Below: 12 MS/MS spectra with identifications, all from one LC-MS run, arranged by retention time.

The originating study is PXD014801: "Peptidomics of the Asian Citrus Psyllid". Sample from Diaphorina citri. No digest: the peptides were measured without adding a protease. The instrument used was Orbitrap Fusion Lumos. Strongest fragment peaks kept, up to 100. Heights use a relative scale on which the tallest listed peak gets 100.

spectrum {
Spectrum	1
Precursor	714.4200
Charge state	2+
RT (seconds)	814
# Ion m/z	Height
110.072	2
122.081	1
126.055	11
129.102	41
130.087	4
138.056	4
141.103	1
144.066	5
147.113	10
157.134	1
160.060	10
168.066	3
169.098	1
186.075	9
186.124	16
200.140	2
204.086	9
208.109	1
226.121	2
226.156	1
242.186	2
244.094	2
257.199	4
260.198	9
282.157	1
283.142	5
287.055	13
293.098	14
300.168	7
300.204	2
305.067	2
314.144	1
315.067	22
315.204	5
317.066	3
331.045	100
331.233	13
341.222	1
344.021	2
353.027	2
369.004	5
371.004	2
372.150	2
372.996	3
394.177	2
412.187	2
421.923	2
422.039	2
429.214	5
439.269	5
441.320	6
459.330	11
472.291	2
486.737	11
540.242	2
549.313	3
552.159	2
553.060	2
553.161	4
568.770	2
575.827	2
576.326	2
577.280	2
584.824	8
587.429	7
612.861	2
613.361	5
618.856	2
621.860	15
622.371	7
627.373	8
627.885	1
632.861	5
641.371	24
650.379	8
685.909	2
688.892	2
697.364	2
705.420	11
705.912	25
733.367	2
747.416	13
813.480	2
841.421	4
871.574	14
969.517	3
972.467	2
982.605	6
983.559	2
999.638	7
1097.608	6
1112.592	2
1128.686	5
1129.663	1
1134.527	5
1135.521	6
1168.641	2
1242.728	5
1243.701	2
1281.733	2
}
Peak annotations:
mz,ion
129.10,y1-H2O
705.91,prec-NH3²⁺
641.37,b12²⁺
186.12,b2
621.86,y11²⁺
871.57,y8
331.23,y3
705.42,prec-H2O²⁺
459.33,y4
147.11,y1
260.20,y2
584.82,b11²⁺
999.64,y9
587.43,y5
300.17,b3
982.61,y9-NH3
1097.61,b10
441.32,y4-H2O
429.21,b4
613.36,y11-NH3²⁺
1242.73,y11
283.14,b3-NH3
1128.69,y10
632.86,b12-NH3²⁺
841.42,b8
130.09,y1-NH3
969.52,b9
549.31,b10²⁺
685.91,y12²⁺
612.86,y11-H2O²⁺
372.15,int(NEQ)
576.33,b11-H2O²⁺ M+1
1168.64,b11
575.83,b11-H2O²⁺
242.19,y2-H2O
1281.73,b12
540.24,b5-NH3
412.19,b4-NH3
314.14,int(QGQ)
282.16,b3-H2O
169.10,b2-NH3
Likeliest peptide: GKNEQGQVKKALK - almost certain, 99%
Molecular formula: C61H110N20O19
Bonds covered: 10 of 12
Measured neutral mass: 1426.825 Da

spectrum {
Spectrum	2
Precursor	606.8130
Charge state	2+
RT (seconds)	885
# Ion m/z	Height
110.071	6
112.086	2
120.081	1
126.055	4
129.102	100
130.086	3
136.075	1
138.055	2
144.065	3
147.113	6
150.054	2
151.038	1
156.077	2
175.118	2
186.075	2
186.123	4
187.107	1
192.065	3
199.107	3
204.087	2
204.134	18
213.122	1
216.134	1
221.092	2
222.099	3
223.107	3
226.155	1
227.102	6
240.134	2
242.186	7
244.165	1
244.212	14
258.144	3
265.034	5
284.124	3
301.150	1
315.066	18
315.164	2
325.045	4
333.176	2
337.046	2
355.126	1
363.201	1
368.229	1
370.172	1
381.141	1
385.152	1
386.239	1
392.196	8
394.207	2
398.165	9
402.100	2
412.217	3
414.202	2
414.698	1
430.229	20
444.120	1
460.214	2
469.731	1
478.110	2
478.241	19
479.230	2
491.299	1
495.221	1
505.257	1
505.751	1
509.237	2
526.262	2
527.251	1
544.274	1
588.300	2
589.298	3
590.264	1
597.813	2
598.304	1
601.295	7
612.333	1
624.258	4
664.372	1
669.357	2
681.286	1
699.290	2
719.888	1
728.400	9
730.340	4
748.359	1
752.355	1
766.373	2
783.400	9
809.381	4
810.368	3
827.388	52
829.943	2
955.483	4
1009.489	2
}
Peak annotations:
mz,ion
129.10,y1-H2O
827.39,y8
430.23,y4
478.24,y9²⁺
204.13,y2
783.40,b8
398.17,int(PEGN)
601.30,y6
242.19,int(LK)
227.10,int(PE)
147.11,y1
186.12,y2-H2O
809.38,y8-H2O
955.48,y9
730.34,y7
624.26,int(PEGNPE)
199.11,int(PE-CO)
284.12,int(PEG)
810.37,y8-NH3
130.09,y1-NH3
258.14,b3
412.22,y4-H2O
414.20,y8²⁺
766.37,b8-NH3
526.26,y5-H2O
1009.49,b10
597.81,prec-H2O²⁺
240.13,b3-H2O
669.36,b7
315.16,y3-H2O
333.18,y3
612.33,b6
368.23,b4-H2O
187.11,y2-NH3
544.27,y5
386.24,b4
598.30,prec-NH3²⁺
226.16,int(KP)
469.73,y9-NH3²⁺
505.26,b10²⁺
301.15,y6²⁺
495.22,int(PEGNP)
527.25,y5-NH3
Likeliest peptide: SGLKPEGNPEGK - almost certain, 99%
Molecular formula: C51H85N15O19
Bonds covered: 9 of 11
Taxon: Diaphorina citri
Measured neutral mass: 1211.611 Da

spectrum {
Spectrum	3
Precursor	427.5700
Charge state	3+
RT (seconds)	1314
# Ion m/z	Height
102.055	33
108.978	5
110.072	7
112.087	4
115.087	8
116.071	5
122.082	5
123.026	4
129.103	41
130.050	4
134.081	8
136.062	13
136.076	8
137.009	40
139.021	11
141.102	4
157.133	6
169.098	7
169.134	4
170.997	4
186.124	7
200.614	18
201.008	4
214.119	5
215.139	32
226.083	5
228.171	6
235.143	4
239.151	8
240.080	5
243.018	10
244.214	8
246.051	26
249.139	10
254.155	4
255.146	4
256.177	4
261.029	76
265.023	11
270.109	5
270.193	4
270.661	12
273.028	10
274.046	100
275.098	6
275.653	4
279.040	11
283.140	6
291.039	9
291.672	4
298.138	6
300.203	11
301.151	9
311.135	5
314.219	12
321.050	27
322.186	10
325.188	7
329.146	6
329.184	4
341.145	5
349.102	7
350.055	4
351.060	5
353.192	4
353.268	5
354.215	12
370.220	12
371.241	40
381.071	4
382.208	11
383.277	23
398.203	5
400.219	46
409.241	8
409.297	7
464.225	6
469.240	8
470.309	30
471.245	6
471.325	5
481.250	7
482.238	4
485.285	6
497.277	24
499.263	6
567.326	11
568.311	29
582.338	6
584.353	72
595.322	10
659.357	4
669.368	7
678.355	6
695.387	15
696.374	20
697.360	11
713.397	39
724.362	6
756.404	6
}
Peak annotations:
mz,ion
584.35,y5
400.22,b4
371.24,y3
713.40,y6
102.06,imm E
215.14,y2
470.31,y4
568.31,b6
497.28,b5
696.37,y6-NH3
200.61,b4²⁺
695.39,y6-H2O
354.22,y3-NH3
370.22,int(NVR)
697.36,b7
567.33,y5-NH3
382.21,b4-H2O
249.14,b5²⁺
301.15,int(KGD)
186.12,y3²⁺
228.17,b2
298.14,int(PAE)
499.26,int(ENVR)
398.20,int(KGDP)
341.15,int(GDPA)
270.11,int(GDP)
112.09,imm R-NH3
275.65,b6-H2O²⁺
Likeliest peptide: VKGDPAENVRPV - almost certain, 99%
Molecular formula: C55H93N17O18
Bonds covered: 8 of 11
Taxon: Diaphorina citri
Measured neutral mass: 1279.688 Da

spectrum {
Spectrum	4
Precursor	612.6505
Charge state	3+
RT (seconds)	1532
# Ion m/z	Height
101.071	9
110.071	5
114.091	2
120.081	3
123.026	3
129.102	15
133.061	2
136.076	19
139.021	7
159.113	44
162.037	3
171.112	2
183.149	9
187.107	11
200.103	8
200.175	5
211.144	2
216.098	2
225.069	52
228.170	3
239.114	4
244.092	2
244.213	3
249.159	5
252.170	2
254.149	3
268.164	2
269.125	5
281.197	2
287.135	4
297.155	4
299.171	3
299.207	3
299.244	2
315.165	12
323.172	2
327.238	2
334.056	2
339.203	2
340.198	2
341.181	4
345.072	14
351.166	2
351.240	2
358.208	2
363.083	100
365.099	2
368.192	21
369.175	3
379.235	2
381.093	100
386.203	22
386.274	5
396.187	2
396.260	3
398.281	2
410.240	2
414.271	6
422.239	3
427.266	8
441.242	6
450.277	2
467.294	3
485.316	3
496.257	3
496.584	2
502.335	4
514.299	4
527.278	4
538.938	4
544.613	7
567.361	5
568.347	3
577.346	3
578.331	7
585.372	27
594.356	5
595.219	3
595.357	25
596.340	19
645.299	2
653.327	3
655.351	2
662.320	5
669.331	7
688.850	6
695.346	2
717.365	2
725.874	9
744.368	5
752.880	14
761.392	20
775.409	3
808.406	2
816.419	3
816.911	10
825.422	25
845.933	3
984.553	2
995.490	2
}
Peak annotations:
mz,ion
159.11,a2
825.42,y15²⁺
386.20,b4
368.19,b4-H2O
761.39,y14²⁺
136.08,imm Y
752.88,y14-NH3²⁺
315.17,b3
187.11,b2
816.91,y15-NH3²⁺
725.87,y13²⁺
101.07,imm Q
669.33,y12²⁺
662.32,y6
297.16,b3-H2O
369.18,b4-NH3
845.93,b16²⁺
299.17,int(VQA)
816.42,y15-H2O²⁺
775.41,y7
358.21,a4
645.30,y6-NH3
717.37,y13-NH3²⁺
995.49,y9
244.09,y2-NH3
Likeliest peptide: SVQALARDGYLGRTSDQ-(amid) - almost certain, 99%
Molecular formula: C76H126N26O27
Bonds covered: 8 of 16
Measured neutral mass: 1834.930 Da

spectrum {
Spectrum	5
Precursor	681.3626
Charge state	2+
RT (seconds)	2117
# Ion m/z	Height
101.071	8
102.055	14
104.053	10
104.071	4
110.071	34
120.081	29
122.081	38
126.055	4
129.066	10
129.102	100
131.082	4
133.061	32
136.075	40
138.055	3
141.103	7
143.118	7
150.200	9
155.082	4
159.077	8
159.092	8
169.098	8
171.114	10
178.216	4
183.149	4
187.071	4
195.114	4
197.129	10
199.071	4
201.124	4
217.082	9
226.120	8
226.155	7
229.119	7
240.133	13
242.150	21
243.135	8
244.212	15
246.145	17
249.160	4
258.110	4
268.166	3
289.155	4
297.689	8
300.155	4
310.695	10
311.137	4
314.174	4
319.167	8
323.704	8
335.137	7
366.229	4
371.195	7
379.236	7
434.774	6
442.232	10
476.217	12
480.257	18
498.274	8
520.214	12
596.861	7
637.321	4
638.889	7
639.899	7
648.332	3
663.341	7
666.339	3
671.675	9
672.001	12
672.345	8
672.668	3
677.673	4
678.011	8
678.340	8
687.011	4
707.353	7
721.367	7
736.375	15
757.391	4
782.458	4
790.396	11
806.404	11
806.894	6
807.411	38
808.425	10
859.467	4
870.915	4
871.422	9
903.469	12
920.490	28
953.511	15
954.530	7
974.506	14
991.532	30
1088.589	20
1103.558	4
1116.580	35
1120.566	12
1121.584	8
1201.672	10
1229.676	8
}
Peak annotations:
mz,ion
136.08,imm Y
807.41,y7
1116.58,b11
133.06,y1
991.53,y9
920.49,y8
242.15,b3
1088.59,a11
246.15,y2
953.51,b10
736.38,y6
102.06,imm E
974.51,y9-NH3
1120.57,y10
903.47,y8-NH3
790.40,y7-NH3
442.23,b5
1201.67,a12
129.07,b2
101.07,a2
1229.68,b12
672.35,prec-H2O²⁺
229.12,y2-NH3
371.20,b4
335.14,int(NGY)
300.16,int(GLE)
782.46,b8
637.32,y12-NH3²⁺
1103.56,y10-NH3
Likeliest peptide: AGLEALARNGYLN - almost certain, 99%
Molecular formula: C59H96N18O19
Bonds covered: 10 of 12
Measured neutral mass: 1360.711 Da

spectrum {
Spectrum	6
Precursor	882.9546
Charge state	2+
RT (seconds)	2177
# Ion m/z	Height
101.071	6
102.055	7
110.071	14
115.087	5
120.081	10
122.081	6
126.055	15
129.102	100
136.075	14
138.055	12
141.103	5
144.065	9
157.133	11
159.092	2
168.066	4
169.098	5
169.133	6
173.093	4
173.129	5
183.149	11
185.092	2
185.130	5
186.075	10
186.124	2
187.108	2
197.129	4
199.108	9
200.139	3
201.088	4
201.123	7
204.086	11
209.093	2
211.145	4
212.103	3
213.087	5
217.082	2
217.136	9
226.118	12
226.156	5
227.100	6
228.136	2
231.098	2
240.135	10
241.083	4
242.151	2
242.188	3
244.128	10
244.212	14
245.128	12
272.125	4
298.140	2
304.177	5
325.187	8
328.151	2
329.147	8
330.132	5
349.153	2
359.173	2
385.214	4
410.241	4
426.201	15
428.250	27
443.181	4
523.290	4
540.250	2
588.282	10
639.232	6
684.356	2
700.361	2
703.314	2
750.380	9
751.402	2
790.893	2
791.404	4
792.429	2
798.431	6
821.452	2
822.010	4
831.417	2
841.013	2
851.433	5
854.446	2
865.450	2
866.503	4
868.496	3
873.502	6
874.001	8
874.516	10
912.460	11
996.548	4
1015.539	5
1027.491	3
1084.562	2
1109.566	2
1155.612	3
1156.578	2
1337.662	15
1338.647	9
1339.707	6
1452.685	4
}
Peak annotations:
mz,ion
428.25,b4
426.20,y3
1337.66,y12
136.08,imm Y
157.13,a2
588.28,int(PMGSSK)
120.08,imm F
750.38,y6
329.15,y2
325.19,int(PIN)
1339.71,b13
185.13,b2
1015.54,b10
410.24,b4-H2O
1452.69,y13
792.43,b15²⁺
1109.57,y10
540.25,y4
359.17,int(NPF)
790.89,y14²⁺
Likeliest peptide: AIKDPMGSSKPINPFY - almost certain, 99%
Molecular formula: C81H125N19O23S
Bonds covered: 9 of 15
Taxon: Diaphorina citri
Measured neutral mass: 1763.895 Da

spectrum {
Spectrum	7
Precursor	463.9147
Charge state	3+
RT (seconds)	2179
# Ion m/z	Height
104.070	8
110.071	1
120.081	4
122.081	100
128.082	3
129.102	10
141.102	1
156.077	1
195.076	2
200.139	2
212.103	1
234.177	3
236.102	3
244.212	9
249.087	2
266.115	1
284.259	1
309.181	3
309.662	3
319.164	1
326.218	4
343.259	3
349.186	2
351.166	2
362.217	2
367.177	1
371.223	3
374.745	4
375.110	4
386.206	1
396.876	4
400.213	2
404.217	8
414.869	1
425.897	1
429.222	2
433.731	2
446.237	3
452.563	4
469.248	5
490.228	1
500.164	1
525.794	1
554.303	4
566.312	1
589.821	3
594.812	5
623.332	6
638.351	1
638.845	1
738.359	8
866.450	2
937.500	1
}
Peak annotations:
mz,ion
738.36,y6
623.33,y5
469.25,y8²⁺
120.08,imm F
554.30,y10²⁺
589.82,y11²⁺
433.73,y7²⁺
866.45,y7
195.08,b2-NH3
212.10,b2
425.90,y12³⁺
566.31,y4
266.12,b3-NH3
525.79,y9²⁺
638.35,y12²⁺
937.50,y8
Likeliest peptide: NPAGLAKDGFRMI - almost certain, 99%
Molecular formula: C61H100N18O17S
Bonds covered: 9 of 12
Taxon: Diaphorina citri
Measured neutral mass: 1388.722 Da

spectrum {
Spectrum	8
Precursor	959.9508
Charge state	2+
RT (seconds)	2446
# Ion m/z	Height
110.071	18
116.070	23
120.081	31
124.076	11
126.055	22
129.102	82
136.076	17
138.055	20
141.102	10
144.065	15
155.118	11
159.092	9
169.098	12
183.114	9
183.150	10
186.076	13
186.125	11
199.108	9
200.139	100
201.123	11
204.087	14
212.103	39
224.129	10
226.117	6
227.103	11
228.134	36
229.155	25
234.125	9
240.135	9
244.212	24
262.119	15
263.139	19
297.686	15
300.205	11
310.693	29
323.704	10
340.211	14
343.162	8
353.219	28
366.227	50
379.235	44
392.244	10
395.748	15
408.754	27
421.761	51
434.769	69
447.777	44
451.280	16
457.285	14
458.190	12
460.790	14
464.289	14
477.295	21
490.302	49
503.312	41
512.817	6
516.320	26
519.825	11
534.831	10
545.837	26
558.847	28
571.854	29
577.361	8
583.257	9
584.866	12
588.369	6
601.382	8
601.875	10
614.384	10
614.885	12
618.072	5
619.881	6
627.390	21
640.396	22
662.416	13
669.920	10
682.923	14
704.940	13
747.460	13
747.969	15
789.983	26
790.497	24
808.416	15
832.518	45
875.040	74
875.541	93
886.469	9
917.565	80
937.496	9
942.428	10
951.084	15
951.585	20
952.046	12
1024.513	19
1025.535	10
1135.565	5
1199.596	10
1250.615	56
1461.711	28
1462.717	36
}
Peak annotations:
mz,ion
200.14,a2
1250.62,y11
228.13,b2
1462.72,y13 M+1
120.08,imm F
1461.71,y13
116.07,y1
1024.51,y9
263.14,y2
458.19,b4
937.50,y8
343.16,b3
Likeliest peptide: NIDDPNPESGTRVFNFP - almost certain, 99%
Molecular formula: C84H123N23O29
Bonds covered: 8 of 16
Taxon: Diaphorina citri
Measured neutral mass: 1917.887 Da

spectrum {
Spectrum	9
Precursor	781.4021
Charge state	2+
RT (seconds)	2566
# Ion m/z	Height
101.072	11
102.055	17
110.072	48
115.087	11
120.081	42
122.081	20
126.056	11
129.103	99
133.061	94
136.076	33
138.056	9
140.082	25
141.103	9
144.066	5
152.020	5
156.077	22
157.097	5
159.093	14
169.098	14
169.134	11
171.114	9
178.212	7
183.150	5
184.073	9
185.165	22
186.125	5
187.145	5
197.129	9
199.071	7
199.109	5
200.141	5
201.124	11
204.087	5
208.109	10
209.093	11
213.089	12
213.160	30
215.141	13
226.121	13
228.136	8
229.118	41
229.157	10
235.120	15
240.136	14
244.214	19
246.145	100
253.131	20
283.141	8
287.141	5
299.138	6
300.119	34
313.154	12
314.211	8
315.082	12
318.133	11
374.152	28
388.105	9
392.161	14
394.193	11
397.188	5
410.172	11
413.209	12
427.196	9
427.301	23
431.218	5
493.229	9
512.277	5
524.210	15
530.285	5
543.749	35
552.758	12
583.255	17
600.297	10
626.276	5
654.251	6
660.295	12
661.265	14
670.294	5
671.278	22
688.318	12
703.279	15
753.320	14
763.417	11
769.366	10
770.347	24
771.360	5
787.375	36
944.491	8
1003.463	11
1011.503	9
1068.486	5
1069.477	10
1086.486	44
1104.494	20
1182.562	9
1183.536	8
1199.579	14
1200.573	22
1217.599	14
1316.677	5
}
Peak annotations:
mz,ion
246.15,y2
133.06,y1
1086.49,b11-H2O
120.08,imm F
229.12,y2-NH3
787.38,b8
300.12,int(SET-H2O)
770.35,b8-NH3
671.28,b7-NH3
1200.57,b12-NH3
1104.49,b11
102.06,imm E
524.21,b6-NH3
1199.58,b12-H2O
1217.60,b12
226.12,int(GPA)
313.15,b4
688.32,b7
1003.46,b10
318.13,int(SET)
410.17,b5-NH3
769.37,b8-H2O
427.20,b5
283.14,int(PAN)
228.14,y2-H2O
314.21,int(TLV)
431.22,int(SETL)
670.29,b7-H2O
1316.68,b13
397.19,int(PANN)
Likeliest peptide: SGPANNFVSETLVLN - highly likely, 90%
Molecular formula: C68H108N18O24
Bonds covered: 9 of 14
Taxon: Diaphorina citri
Measured neutral mass: 1560.790 Da

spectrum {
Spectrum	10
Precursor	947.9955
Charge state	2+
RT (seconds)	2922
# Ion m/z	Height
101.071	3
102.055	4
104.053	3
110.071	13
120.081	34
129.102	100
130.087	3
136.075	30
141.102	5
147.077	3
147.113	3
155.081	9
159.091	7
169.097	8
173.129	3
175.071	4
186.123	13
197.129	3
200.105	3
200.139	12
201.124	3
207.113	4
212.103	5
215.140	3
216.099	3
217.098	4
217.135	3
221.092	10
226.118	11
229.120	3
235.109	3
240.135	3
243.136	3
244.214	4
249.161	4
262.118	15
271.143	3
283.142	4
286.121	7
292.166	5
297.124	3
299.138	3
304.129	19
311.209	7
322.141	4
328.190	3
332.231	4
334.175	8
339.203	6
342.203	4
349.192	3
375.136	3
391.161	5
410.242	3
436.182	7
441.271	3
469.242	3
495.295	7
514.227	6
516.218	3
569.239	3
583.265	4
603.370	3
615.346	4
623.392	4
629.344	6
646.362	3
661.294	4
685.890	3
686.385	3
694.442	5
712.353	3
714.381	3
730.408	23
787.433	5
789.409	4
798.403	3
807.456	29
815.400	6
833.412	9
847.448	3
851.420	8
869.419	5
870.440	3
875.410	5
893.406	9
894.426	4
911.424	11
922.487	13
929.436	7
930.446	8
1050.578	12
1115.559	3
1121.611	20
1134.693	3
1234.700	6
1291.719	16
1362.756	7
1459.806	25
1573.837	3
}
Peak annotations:
mz,ion
120.08,imm F
807.46,y7
1459.81,y14
730.41,y14²⁺
1121.61,y10
304.13,b3-H2O
1291.72,y12
922.49,y8
1050.58,y9
226.12,int(PAG)
1362.76,y13
436.18,b4
1234.70,y11
339.20,int(PAGL)
787.43,y15²⁺
175.07,b2
661.29,b7
322.14,b3
283.14,int(NPA)
1573.84,y15
646.36,y12²⁺
603.37,y5
410.24,int(PAGLA)
104.05,imm M
147.08,a2
Likeliest peptide: SSFNPAGLAKDGFRMILA - almost certain, 99%
Molecular formula: C85H135N23O24S
Bonds covered: 11 of 17
Taxon: Diaphorina citri
Measured neutral mass: 1893.976 Da

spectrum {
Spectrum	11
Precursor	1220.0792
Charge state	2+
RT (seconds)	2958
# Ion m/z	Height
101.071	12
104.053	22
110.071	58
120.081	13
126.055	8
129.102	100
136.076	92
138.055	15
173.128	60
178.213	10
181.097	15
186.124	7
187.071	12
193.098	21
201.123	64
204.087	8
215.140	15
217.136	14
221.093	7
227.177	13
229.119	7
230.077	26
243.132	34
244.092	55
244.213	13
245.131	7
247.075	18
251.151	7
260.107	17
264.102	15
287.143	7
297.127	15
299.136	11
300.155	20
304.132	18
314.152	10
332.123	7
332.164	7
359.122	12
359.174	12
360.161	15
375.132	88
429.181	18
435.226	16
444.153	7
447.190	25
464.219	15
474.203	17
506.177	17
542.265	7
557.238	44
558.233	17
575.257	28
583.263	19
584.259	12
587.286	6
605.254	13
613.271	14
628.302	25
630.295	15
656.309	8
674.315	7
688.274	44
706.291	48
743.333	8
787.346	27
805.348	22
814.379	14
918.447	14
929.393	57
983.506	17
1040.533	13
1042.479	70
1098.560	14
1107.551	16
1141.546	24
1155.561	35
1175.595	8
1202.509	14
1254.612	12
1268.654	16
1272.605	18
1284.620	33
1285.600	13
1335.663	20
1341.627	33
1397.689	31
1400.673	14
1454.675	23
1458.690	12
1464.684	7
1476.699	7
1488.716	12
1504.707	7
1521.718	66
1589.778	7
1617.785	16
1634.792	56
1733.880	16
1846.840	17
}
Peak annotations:
mz,ion
136.08,imm Y
375.13,int(MDQ)
1521.72,y13
201.12,b2
173.13,a2
1634.79,y14
706.29,b6
557.24,b5-H2O
688.27,b6-H2O
575.26,b5
787.35,b7-H2O
447.19,b4
805.35,b7
104.05,imm M
1335.66,y11
300.16,int(LGE)
429.18,b4-H2O
1846.84,b16
558.23,b5-NH3
506.18,int(MDQM)
474.20,int(DQMV)
1107.55,y9
1617.79,y14-NH3
1733.88,y15
181.10,y1
360.16,int(LMD)
918.45,b8
1202.51,b11-NH3
359.17,int(QMV)
101.07,imm Q
359.12,int(NED)
1488.72,b13
314.15,b3-H2O
332.16,b3
1504.71,y13-NH3
1464.68,y12
Likeliest peptide: SLMDQMVLGEDLRNEDLLEGY-(amid) - almost certain, 99%
Molecular formula: C103H167N27O37S2
Bonds covered: 13 of 20
Taxon: Diaphorina citri
Measured neutral mass: 2438.144 Da

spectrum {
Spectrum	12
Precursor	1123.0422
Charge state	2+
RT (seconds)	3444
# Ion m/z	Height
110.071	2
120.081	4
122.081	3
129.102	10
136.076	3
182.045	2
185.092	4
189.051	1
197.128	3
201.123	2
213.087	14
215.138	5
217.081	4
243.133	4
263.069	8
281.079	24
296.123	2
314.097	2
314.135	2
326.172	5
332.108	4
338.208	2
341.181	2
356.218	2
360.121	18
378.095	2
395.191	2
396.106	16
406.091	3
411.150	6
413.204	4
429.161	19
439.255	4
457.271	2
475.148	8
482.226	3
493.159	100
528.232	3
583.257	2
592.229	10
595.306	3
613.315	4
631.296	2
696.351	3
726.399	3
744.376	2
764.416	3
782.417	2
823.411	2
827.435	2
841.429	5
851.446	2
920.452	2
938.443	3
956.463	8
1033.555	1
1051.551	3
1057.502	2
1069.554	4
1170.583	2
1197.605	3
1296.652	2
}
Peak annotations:
mz,ion
493.16,y4
281.08,y2
429.16,y4-CH4SO
360.12,int(PDM(ox))
396.11,y3
213.09,int(PD)
592.23,y5
263.07,y2-H2O
475.15,y4-H2O
215.14,a2
326.17,int(PDL)
217.08,y2-CH4SO
243.13,b2
413.20,int(PDLS)
439.26,b4-H2O
332.11,y3-CH4SO
613.32,int(PDLSSL)
185.09,int(PD-CO)
528.23,y5-CH4SO
197.13,int(VP)
764.42,b7-H2O
1051.55,b10-H2O
356.22,b3
296.12,int(TPD-H2O)
851.45,b8-H2O
378.10,y3-H2O
782.42,b7
314.14,int(TPD)
338.21,b3-H2O
457.27,b4
201.12,int(LS)
Likeliest peptide: ELLTPDLSSLLDDIQVPDM(ox)D - highly likely, 90%
Molecular formula: C96H157N21O38S
Bonds covered: 8 of 19
Measured neutral mass: 2244.070 Da